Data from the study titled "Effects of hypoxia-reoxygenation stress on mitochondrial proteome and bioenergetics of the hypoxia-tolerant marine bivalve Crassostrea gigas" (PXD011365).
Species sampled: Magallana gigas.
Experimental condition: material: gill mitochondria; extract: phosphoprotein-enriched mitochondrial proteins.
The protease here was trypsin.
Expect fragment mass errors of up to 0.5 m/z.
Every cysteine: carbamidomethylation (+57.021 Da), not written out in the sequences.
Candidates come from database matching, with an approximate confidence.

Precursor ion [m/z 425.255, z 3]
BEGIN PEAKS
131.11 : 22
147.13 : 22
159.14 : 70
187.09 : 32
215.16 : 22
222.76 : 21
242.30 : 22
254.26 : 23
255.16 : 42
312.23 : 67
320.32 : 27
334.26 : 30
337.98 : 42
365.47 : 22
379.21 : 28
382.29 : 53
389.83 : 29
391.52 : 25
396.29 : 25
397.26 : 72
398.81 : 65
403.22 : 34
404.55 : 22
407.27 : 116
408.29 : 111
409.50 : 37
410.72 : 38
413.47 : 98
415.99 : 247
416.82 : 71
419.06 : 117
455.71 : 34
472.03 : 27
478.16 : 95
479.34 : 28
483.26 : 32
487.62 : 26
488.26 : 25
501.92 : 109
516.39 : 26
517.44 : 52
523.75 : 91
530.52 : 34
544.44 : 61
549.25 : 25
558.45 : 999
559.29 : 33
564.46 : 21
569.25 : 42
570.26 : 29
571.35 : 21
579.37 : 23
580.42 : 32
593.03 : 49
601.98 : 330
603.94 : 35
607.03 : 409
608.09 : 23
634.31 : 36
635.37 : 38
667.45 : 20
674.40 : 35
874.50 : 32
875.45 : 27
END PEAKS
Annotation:
m/z 147.13: y1+
m/z 478.16: y4+
m/z 607.03: y5+
m/z 874.50: y8+
m/z 501.92: y9++
m/z 558.45: y10++
m/z 601.98: y11++
m/z 667.45: b7+
m/z 419.06: precursor-H2O+++
m/z 479.34: y4+ isotope
m/z 608.09: y5+ isotope
Putative peptide: ASLKPGLEFALK - very high
Molecular formula: C60H100N14O16
Intensity explained: 48%
Bonds covered: 7 of 11
Measured neutral mass: 1272.743 Da